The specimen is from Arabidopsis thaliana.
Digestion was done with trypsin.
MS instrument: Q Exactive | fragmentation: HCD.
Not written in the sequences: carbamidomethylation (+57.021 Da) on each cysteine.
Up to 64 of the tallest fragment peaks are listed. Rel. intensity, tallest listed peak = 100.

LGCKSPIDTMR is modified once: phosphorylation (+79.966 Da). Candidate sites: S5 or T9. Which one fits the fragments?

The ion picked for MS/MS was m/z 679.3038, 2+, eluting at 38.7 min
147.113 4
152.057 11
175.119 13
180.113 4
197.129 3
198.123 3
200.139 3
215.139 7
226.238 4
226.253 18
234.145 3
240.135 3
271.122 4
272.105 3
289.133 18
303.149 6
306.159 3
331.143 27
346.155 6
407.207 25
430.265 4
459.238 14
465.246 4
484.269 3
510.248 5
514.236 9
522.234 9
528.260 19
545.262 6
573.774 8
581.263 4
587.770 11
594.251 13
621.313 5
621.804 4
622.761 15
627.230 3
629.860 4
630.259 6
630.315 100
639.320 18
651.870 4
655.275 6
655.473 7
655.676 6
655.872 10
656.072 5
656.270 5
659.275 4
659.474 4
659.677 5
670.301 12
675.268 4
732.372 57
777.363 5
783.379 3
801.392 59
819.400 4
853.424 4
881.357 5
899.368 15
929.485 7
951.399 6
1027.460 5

Looking at y(3) at 407.207, y(4) at 522.234 and y(6) at 732.372, the match is with S5, not with T9. Modification site S5, peptide LGCKS[+79.9663]PIDTMR.

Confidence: almost certain
Assignments: 175.119 y(1); 289.133 y(2)-17; 303.149 a(3); 306.159 y(2); 331.143 b(3); 346.155 internal GCK; 407.207 y(3); 459.238 b(4); 465.246 y(8)-98^2; 514.236 y(8)^2; 522.234 y(4); 528.260 b(5)-98; 545.262 y(9)-98^2; 573.774 y(10)-98^2; 594.251 y(9)^2; 622.761 y(10)^2; 630.315 precursor-98^2; 670.301 precursor-18^2; 732.372 y(6); 801.392 y(7)-98; 853.424 b(8)-98; 881.357 y(7)-18; 899.368 y(7); 929.485 y(8)-98; 951.399 b(8); 1027.460 y(8)